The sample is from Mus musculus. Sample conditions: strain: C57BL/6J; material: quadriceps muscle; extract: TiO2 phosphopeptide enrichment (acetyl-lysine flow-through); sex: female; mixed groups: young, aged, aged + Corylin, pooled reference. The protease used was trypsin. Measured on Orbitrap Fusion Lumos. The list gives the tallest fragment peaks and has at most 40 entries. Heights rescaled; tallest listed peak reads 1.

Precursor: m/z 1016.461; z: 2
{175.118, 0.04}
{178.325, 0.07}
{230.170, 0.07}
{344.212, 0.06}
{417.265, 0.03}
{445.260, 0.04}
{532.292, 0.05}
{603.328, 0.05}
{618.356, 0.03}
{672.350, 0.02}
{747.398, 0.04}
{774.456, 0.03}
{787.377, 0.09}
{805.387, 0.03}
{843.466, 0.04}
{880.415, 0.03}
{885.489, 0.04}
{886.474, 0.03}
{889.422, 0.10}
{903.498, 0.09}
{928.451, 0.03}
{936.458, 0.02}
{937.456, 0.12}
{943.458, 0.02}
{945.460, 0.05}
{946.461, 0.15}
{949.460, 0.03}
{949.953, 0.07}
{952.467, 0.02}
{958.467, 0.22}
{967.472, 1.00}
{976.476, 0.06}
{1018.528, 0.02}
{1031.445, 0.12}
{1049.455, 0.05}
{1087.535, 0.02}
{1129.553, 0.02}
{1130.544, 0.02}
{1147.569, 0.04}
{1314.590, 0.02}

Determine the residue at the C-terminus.
Arginine, i.e. R.

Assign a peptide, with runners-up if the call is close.
[TMT6plex]-NTSAS[Phospho]DEDERLSVGSR
How sure: very strong, 98%
Could also be: none found

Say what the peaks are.
175.118  y(1)
230.170  whole tag
344.212  b(1)
417.265  a(2)
445.260  b(2)
532.292  b(3)
603.328  b(4)
618.356  y(6)
672.350  b(5)-98
774.456  y(7)
787.377  b(6)-98
880.415  b(15)-98(2+)
885.489  y(8)-18
886.474  y(8)-17
903.498  y(8)
967.472  parent-98(2+)
1018.528  y(9)
1031.445  b(8)-98
1129.553  y(10)-18
1130.544  y(10)-17
1147.569  y(10)

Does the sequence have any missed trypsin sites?
1, C-terminal to R10.

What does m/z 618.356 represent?
m/z 618.356 is identified as y(6), representing the last 6 residues (LSVGSR), charge 1+.